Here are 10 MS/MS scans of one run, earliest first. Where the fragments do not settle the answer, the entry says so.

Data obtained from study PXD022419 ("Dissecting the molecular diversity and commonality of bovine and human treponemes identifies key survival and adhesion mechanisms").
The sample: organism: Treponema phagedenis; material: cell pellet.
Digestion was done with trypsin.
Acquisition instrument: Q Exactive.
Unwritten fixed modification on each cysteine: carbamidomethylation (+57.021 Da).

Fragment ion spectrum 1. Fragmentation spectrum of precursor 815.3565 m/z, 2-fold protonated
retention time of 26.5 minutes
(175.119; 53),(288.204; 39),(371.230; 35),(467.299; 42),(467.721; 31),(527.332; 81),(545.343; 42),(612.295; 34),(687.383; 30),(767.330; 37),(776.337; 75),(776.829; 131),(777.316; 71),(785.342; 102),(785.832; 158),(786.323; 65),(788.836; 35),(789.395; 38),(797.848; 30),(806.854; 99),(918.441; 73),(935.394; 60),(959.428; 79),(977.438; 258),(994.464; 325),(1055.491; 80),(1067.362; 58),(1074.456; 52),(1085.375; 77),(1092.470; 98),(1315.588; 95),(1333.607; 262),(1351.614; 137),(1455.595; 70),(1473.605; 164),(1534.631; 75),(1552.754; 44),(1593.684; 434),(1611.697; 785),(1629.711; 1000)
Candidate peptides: unknown

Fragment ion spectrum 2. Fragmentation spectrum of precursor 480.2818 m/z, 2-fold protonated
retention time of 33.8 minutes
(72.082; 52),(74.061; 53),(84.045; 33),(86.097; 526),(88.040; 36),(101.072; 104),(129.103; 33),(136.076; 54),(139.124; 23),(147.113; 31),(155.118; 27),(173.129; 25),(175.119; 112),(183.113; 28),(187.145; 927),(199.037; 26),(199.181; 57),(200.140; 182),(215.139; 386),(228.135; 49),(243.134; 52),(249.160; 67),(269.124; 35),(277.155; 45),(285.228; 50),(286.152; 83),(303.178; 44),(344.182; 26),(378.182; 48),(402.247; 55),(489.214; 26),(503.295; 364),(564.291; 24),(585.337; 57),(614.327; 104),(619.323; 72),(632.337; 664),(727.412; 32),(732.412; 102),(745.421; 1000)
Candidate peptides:
  TLIETVQR, probable, 95%
Modifications: none | Mass error: +4.5 ppm | Explained intensity: 85% | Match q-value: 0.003
Interpreted peaks:
* 72.08 = imm. V
* 74.06 = a1
* 84.05 = imm. E-H2O
* 86.10 = imm. L/I
* 101.07 = imm. Q
* 175.12 = y1
* 187.15 = a2
* 200.14 = internal-VQ-CO
* 215.14 = b2
* 228.14 = internal-VQ
* 243.13 = internal-IE
* 286.15 = y2-NH3
* 303.18 = y2
* 344.18 = internal-IET
* 402.25 = y3
* 503.30 = y4
* 614.33 = y5-H2O
* 632.34 = y5
* 727.41 = y6-H2O
* 745.42 = y6

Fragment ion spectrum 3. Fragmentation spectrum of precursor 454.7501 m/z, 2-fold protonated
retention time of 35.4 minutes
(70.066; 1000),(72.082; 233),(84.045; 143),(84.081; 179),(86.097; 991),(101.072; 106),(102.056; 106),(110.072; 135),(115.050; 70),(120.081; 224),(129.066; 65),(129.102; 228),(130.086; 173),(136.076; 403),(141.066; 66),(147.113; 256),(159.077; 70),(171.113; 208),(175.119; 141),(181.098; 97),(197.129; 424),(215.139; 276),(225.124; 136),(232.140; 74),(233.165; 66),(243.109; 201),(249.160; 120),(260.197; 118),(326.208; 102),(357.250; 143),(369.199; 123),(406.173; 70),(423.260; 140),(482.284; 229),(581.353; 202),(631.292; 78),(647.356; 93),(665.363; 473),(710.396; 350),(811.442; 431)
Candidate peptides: none found

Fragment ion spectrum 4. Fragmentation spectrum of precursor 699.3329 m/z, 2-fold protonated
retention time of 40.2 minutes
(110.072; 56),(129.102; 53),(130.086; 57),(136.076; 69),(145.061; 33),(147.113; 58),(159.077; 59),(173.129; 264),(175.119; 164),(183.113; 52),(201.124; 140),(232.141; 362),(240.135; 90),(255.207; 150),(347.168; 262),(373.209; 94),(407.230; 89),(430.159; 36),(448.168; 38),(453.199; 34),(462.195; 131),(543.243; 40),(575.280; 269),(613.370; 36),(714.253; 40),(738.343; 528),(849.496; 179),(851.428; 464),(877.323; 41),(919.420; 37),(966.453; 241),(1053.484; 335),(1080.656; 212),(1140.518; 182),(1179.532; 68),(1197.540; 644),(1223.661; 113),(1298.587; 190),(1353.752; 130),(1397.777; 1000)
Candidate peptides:
  VTGSSDLYLDDGR, confident, 99%
Modifications: none | Mass error: +3.0 ppm | Explained intensity: 65% | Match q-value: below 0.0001
Interpreted peaks:
* 136.08 = imm. Y
* 145.06 = internal-GS
* 159.08 = internal-TG
* 173.13 = a2
* 175.12 = y1
* 183.11 = b2-H2O
* 201.12 = b2
* 232.14 = y2
* 240.14 = b3-H2O
* 347.17 = y3
* 462.20 = y4
* 575.28 = y5
* 738.34 = y6
* 851.43 = y7
* 966.45 = y8
* 1053.48 = y9
* 1140.52 = y10
* 1179.53 = y11-H2O
* 1197.54 = y11
* 1298.59 = y12

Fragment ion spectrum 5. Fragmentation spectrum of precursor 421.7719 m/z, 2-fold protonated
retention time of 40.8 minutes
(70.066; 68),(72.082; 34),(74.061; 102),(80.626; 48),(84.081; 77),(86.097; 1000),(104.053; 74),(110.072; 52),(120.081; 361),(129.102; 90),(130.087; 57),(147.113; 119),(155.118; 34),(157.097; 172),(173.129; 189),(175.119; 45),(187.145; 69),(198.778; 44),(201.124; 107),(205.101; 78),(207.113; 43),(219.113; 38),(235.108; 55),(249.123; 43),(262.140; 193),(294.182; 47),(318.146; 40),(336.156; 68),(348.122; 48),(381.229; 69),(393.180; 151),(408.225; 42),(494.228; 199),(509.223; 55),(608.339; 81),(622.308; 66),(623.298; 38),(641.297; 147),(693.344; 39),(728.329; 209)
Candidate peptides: unassigned

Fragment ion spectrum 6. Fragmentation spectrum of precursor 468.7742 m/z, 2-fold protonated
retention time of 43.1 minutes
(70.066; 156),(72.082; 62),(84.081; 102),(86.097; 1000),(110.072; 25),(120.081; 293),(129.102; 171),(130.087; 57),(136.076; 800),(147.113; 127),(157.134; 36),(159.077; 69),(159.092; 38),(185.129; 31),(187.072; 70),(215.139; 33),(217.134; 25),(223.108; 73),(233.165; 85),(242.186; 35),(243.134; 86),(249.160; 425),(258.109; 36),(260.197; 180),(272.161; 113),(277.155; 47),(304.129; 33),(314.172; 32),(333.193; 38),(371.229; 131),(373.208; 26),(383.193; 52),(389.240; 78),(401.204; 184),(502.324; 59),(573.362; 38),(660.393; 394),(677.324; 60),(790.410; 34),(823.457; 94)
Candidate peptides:
  LYSAIELK, confident, 99%
Modifications: none | Mass error: +1.1 ppm | Explained intensity: 80% | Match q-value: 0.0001
Interpreted peaks:
* 84.08 = imm. K-NH3
* 86.10 = imm. L/I
* 129.10 = y1-H2O
* 130.09 = y1-NH3
* 136.08 = imm. Y
* 147.11 = y1
* 157.13 = internal-AI-CO
* 159.08 = internal-SA
* 185.13 = internal-AI
* 215.14 = internal-IE-CO
* 242.19 = y2-H2O
* 243.13 = internal-IE
* 249.16 = a2
* 260.20 = y2
* 272.16 = internal-SAI
* 277.16 = b2
* 314.17 = internal-AIE
* 371.23 = y3-H2O
* 389.24 = y3
* 401.20 = internal-SAIE
* 502.32 = y4
* 573.36 = y5
* 660.39 = y6
* 823.46 = y7

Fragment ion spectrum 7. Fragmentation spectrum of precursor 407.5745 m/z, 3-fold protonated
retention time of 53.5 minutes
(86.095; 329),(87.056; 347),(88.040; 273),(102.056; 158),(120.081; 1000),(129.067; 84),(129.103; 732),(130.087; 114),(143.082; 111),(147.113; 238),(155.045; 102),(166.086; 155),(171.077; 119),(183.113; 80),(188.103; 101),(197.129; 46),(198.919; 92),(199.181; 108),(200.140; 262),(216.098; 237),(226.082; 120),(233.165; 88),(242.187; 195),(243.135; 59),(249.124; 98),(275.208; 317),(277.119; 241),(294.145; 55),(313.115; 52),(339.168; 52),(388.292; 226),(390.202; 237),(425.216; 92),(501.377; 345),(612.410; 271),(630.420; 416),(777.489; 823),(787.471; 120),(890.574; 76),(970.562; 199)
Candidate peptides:
  NTNIFELLKK at M+1, probable, 90%
Modifications: none | Explained intensity: 76%
Interpreted peaks:
* 86.10 = imm. L/I
* 87.06 = a1
* 102.06 = imm. E
* 120.08 = imm. F
* 129.10 = y1-H2O
* 130.09 = y1-NH3
* 147.11 = y1
* 188.10 = a2
* 216.10 = b2
* 242.19 = internal-LK
* 243.14 = internal-EL
* 249.12 = internal-FE-CO
* 275.21 = y2
* 277.12 = internal-FE
* 313.12 = b3-NH3
* 388.29 = y3
* 390.20 = internal-IFE
* 425.22 = b4-H2O
* 501.38 = y4
* 612.41 = y5-H2O
* 630.42 = y5
* 777.49 = y6
* 890.57 = y7

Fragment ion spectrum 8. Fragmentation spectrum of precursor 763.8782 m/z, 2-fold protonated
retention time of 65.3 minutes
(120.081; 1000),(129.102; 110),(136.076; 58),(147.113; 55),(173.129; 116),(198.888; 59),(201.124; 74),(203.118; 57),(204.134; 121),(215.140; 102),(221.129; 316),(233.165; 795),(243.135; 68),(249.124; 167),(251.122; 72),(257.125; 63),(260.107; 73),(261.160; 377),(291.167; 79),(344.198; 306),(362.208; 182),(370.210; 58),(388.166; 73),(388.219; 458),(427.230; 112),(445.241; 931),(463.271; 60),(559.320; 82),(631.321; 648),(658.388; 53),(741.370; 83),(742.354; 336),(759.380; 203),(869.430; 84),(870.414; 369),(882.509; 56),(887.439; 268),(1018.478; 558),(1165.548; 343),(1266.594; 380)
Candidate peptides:
  FLTFMQQWGPSGK, confident, 99%
Modifications: none | Mass error: +2.0 ppm | Explained intensity: 92% | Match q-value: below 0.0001
Interpreted peaks:
* 120.08 = imm. F
* 129.10 = y1-H2O
* 147.11 = y1
* 204.13 = y2
* 215.14 = internal-LT
* 221.13 = internal-TF-CO
* 233.17 = a2
* 249.12 = internal-TF
* 257.13 = internal-QQ
* 260.11 = internal-MQ
* 261.16 = b2
* 291.17 = y3
* 344.20 = b3-H2O
* 362.21 = b3
* 370.21 = y4-H2O
* 388.17 = internal-MQQ
* 388.22 = y4
* 427.23 = y5-H2O
* 445.24 = y5
* 631.32 = y6
* 741.37 = y7-H2O
* 742.35 = y7-NH3
* 759.38 = y7
* 869.43 = y8-H2O
* 870.41 = y8-NH3
* 887.44 = y8
* 1018.48 = y9
* 1165.55 = y10
* 1266.59 = y11

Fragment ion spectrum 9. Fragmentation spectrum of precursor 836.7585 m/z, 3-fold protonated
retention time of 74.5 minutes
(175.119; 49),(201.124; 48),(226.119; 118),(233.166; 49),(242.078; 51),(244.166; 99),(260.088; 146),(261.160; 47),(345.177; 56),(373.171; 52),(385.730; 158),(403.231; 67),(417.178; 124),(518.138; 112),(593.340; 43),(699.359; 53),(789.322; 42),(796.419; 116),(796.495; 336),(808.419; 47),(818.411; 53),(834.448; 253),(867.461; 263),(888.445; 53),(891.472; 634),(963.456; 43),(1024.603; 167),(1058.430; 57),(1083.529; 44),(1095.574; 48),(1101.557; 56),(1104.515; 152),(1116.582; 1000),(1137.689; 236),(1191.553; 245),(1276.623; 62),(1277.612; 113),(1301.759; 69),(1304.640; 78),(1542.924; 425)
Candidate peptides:
  AGFSVQEVSTLICPQGPGSFTGLR, probable, 90%
Modifications: only the fixed ones | Mass error: +2.3 ppm | Explained intensity: 37% | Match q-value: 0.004
Interpreted peaks:
* 175.12 = y1
* 593.34 = y5
* 818.41 = b8
* 834.45 = y8
* 891.47 = y9
* 1101.56 = b11-H2O
* 1116.58 = y11
* 1276.62 = y12
Probable second peptide in the scan: GSDLYLDLPASILAPK, 2+, precursor 836.96. Ions: y2 244.17, b3 260.09, b4 373.17, y8 796.50, y10 1024.60, y11 1137.69

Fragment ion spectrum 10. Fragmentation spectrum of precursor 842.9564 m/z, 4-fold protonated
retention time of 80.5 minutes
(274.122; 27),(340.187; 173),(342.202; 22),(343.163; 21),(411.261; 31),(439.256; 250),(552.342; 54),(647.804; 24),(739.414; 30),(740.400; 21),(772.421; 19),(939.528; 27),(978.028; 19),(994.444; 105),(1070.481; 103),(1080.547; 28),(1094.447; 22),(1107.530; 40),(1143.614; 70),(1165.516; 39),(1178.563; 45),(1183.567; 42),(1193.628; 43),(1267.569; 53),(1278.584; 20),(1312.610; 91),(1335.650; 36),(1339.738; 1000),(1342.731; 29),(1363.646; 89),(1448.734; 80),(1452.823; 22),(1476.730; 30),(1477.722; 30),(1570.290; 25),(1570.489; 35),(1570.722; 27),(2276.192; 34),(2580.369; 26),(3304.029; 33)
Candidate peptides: unknown